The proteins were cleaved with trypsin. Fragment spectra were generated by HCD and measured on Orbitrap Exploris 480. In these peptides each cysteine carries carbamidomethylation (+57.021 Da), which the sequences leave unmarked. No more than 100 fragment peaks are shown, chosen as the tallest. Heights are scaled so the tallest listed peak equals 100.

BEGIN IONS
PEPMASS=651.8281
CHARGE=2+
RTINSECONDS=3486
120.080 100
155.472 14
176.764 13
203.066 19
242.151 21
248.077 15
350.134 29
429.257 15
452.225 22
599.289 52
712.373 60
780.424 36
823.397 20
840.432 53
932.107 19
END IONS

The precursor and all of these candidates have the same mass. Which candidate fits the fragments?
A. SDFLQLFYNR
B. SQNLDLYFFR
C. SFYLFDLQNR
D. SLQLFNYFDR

Option A. The number of matched b and y ions is 6 for A, 0 for B, 0 for C and 0 for D.

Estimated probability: 99%
Fragment assignments: y3 (452.225), y4 (599.289), y5 (712.373), y6 (840.432), b2 (203.066), b3 (350.134), y6-NH3 (823.397), internal-LQ (242.151), imm. F (120.080)